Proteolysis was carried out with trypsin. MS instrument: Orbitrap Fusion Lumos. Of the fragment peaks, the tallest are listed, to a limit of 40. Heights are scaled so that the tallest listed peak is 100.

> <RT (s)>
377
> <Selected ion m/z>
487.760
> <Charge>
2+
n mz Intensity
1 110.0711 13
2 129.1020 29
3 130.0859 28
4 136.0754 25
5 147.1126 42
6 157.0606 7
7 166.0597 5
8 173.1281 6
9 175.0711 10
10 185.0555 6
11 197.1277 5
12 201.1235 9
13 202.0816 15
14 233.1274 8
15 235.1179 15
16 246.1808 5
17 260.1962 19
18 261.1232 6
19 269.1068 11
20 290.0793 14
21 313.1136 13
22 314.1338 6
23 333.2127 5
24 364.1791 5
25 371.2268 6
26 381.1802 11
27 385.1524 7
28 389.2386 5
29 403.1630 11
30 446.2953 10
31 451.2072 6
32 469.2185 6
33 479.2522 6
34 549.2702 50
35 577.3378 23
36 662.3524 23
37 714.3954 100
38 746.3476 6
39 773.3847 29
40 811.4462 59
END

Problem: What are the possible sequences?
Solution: YPHMLSVK - very high, 99%

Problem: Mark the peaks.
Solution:
immonium H 110.0711
y1-18 129.1020
y1-17 130.0859
immonium Y 136.0754
y1 147.1126
internal LS-28 173.1281
internal LS 201.1235
a2 233.1274
internal PH 235.1179
y2 246.1808
b2 261.1232
internal HM 269.1068
y3 333.2127
y4 446.2953
internal HMLS 469.2185
y5 577.3378
y6 714.3954
y7 811.4462

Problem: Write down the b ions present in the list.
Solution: b2.

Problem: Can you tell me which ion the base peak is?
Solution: m/z 714.3954 is due to y6, that is, the last 6 residues (HMLSVK), charge 1+.

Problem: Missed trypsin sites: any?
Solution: Missed cleavages: none.